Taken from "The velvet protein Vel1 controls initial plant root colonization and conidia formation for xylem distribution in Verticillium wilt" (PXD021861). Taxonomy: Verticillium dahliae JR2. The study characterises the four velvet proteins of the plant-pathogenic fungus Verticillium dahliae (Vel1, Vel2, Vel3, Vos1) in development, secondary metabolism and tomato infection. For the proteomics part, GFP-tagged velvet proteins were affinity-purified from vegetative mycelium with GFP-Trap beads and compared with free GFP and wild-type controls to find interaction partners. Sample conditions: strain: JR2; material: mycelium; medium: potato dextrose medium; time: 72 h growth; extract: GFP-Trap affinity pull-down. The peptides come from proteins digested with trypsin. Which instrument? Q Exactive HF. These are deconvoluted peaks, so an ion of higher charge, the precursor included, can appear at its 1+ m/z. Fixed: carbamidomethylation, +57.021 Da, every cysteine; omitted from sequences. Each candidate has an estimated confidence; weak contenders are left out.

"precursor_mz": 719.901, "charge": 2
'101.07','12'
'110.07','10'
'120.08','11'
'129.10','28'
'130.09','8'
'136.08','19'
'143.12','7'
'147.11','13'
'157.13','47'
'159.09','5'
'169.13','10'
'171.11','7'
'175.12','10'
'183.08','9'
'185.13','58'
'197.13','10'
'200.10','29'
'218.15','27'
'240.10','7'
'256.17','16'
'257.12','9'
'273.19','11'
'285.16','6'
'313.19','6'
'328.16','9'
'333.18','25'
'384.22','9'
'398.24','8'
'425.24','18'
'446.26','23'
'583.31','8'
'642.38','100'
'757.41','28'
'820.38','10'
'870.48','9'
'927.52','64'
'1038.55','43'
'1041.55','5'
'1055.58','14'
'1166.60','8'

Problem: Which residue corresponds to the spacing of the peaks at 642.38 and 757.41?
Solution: Observed 115.03, residue mass 115.03, matched to aspartate (D).

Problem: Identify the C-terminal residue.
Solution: That is lysine (K).

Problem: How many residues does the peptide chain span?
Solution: It contains 14 residues.

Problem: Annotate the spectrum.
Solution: 642.38 = y6, 927.52 = y9, 185.13 = b2, 157.13 = a2, 1038.55 = y10-17, 200.10 = int AQ, 129.10 = y1-18, 757.41 = y7, 218.15 = y2, 333.18 = y3, 446.26 = y4, 425.24 = int LDPV, 256.17 = b3, 1055.58 = y10, 147.11 = y1, 101.07 = imm. Q, 197.13 = int PV, 169.13 = int PV-28, 384.22 = b4, 257.12 = int QQ, 328.16 = int AQQ, 130.09 = y1-17, 583.31 = y11-18^2, 1166.60 = y11-17, 171.11 = int GL, 143.12 = int GL-28, 313.19 = int LAQ

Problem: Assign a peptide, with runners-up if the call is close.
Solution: ALAQQGLDPVLDAK
Confidence in the match: confident

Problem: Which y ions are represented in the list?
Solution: y1, y2, y3, y4, y6, y7, y9 and y10.

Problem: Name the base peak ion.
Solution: The ion y6 gives the peak at m/z 642.38; it corresponds to the last 6 residues (PVLDAK), charge 1+.

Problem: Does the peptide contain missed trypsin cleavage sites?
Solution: It has none.